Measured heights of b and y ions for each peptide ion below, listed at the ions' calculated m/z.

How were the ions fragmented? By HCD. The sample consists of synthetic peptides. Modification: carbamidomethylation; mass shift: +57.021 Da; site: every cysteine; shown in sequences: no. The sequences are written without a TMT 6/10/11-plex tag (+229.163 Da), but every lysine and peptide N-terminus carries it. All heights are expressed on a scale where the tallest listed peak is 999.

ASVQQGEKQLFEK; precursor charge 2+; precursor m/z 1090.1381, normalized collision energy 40
301.207 [549] "b_1"
376.276 [869] "y_1"
388.239 [999] "b_2"
487.308 [569] "b_3"
505.318 [380] "y_2"
615.366 [679] "b_4"
625.897 [100] "y_6²⁺"
643.877 [110] "b_8²⁺"
652.387 [609] "y_3"
707.906 [240] "b_9²⁺"
718.929 [60] "y_8²⁺"
743.425 [400] "b_5"
764.448 [100] "b_10²⁺"
765.471 [350] "y_4"
782.959 [70] "y_9²⁺"
800.446 [230] "b_6"
837.983 [50] "b_11²⁺"
846.988 [40] "y_10²⁺"
893.529 [250] "y_5"
902.504 [100] "b_12²⁺"
929.489 [360] "b_7"
1250.787 [170] "y_6"
1286.747 [210] "b_8"
1379.830 [50] "y_7"
1414.805 [220] "b_9"
1436.851 [180] "y_8"
1527.890 [110] "b_10"
1564.910 [50] "y_9"
1674.958 [60] "b_11"

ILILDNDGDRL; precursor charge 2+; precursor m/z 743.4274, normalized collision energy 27
288.203 [350] "y_2"
343.254 [440] "b_1"
456.338 [270] "b_2"
460.251 [999] "y_4"
569.422 [280] "b_3"
575.278 [50] "y_5"
677.880 [240] "b_10²⁺"
682.506 [140] "b_4"
689.321 [829] "y_6"
797.533 [859] "b_5"
804.348 [70] "y_7"
911.576 [60] "b_6"
917.432 [120] "y_8"
1026.603 [609] "b_7"
1030.516 [170] "y_9"
1143.600 [310] "y_10"
1198.652 [140] "b_9"

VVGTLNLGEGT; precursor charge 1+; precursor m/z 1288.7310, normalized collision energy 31
329.239 [480] "b_1"
363.151 [10] "y_4"
428.307 [450] "b_2"
476.235 [20] "y_5"
485.328 [210] "b_3"
586.376 [629] "b_4"
590.278 [20] "y_6"
699.460 [500] "b_5"
813.503 [999] "b_6"
926.587 [490] "b_7"
960.500 [30] "y_10"
983.609 [230] "b_8"
1112.651 [290] "b_9"
1169.673 [110] "b_10"

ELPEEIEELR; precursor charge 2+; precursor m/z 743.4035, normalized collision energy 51
175.119 [649] "y_1"
288.203 [350] "y_2"
359.213 [999] "b_1"
417.246 [80] "y_3"
472.297 [519] "b_2"
546.288 [30] "y_4"
569.350 [50] "b_3"
659.372 [50] "y_5"
698.392 [230] "b_4"
788.415 [30] "y_6"
827.435 [170] "b_5"
1014.510 [20] "y_8"

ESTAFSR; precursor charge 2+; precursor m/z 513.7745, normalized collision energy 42
175.119 [999] "y_1"
262.151 [90] "y_2"
359.213 [320] "b_1"
446.245 [180] "b_2"
480.257 [70] "y_4"
547.292 [519] "b_3"
581.304 [80] "y_5"
618.330 [889] "b_4"
668.336 [430] "y_6"
765.398 [230] "b_5"

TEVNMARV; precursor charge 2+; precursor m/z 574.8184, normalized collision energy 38
118.086 [40] "y_1"
274.187 [60] "y_2"
331.218 [140] "b_1"
345.224 [40] "y_3"
460.260 [400] "b_2"
476.265 [60] "y_4"
516.279 [380] "b_7²⁺"
559.329 [320] "b_3"
590.308 [180] "y_5"
673.372 [999] "b_4"
689.376 [270] "y_6"
804.412 [410] "b_5"
818.419 [160] "y_7"
875.449 [290] "b_6"

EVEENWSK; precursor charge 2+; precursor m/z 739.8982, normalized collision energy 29
359.213 [999] "b_1"
376.276 [579] "y_1"
458.281 [749] "b_2"
463.308 [749] "y_2"
587.324 [869] "b_3"
649.387 [480] "y_3"
716.366 [799] "b_4"
763.430 [849] "y_4"
830.409 [509] "b_5"
892.473 [879] "y_5"
1016.489 [470] "b_6"
1021.515 [659] "y_6"
1103.521 [390] "b_7"
1120.584 [899] "y_7"

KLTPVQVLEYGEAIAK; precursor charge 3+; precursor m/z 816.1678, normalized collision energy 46
294.218 [120] "b_1²⁺"
350.760 [140] "b_2²⁺"
376.276 [350] "y_1"
401.284 [709] "b_3²⁺"
447.313 [490] "y_2"
449.810 [40] "b_4²⁺"
499.344 [529] "b_5²⁺"
560.397 [170] "y_3"
563.373 [999] "b_6²⁺"
587.428 [280] "b_1"
612.908 [200] "b_7²⁺"
631.434 [140] "y_4"
669.450 [30] "b_8²⁺"
700.512 [160] "b_2"
733.971 [20] "b_9²⁺"
760.477 [30] "y_5"
801.560 [240] "b_3"
817.498 [120] "y_6"
898.613 [10] "b_4"
980.561 [60] "y_7"
997.681 [150] "b_5"
1109.604 [20] "y_8"
1125.740 [110] "b_6"
1224.808 [30] "b_7"

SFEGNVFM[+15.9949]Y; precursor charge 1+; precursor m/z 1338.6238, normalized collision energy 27
317.202 [70] "b_1"
329.117 [10] "y_2"
464.271 [80] "b_2"
476.185 [30] "y_3"
593.313 [330] "b_3"
650.335 [110] "b_4"
764.378 [559] "b_5"
863.446 [999] "b_6"
875.360 [10] "y_7"
1010.514 [759] "b_7"
1022.429 [20] "y_8"
1157.550 [350] "b_8"